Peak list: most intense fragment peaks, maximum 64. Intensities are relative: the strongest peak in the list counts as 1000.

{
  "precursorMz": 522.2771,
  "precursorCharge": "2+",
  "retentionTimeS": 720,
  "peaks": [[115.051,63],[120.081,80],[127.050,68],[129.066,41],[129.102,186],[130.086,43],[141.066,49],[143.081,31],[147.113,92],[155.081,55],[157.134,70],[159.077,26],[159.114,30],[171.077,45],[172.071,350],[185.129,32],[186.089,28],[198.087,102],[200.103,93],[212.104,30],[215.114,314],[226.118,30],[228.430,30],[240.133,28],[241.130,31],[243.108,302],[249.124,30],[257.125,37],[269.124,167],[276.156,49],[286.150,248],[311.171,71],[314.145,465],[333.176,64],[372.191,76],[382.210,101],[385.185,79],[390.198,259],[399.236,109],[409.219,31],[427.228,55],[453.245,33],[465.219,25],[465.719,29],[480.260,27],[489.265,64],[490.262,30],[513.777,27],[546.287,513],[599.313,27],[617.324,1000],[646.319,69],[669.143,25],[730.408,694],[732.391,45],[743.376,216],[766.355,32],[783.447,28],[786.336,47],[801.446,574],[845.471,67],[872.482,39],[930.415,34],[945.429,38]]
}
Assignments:
m/z 147.113: y1 +K
m/z 276.156: y2 +E
m/z 333.176: y3 +G
m/z 390.198: y4 +G
m/z 489.265: y5 +V
m/z 546.287: y6 +G
m/z 617.324: y7 +A
m/z 730.408: y8 +I
m/z 801.446: y9 +A
m/z 872.482: y10 +A
m/z 115.051: b2 +GG
m/z 172.071: b3 +G
m/z 243.108: b4 +A
m/z 314.145: b5 +A
m/z 427.228: b6 +I
m/z 129.102: y1-H2O
m/z 130.086: y1-NH3
m/z 372.191: y4-H2O
m/z 599.313: y7-H2O
m/z 409.219: b6-H2O
m/z 480.260: b7-H2O
m/z 215.114: a4
m/z 286.150: a5
m/z 399.236: a6
m/z 129.066: GA internal
m/z 143.081: AA internal
m/z 157.134: AI-CO internal
m/z 185.129: AI internal
m/z 186.089: GGA internal
m/z 200.103: GAA internal
m/z 257.125: GGAA internal
Possible identities: {"GGGAAIAGVGGEK": "99%"}
Modified residues: none
Mass error: -1.0 ppm
Intensity explained: 77%
Backbone bonds with an ion: 11 of 12
Protein match: Collagen alpha-1(III) chain (Col3a1, P13941)
Organism: Rattus norvegicus
Observed mass: 1042.540 Da
Specificity: one end was not made by the enzyme
Stretches of unproven order: none

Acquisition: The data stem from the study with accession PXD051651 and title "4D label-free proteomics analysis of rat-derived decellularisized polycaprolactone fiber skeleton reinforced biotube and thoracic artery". Sample species: Rattus norvegicus. The protein sample was treated with trypsin for digestion. Data were collected with HCD fragmentation on Orbitrap Fusion.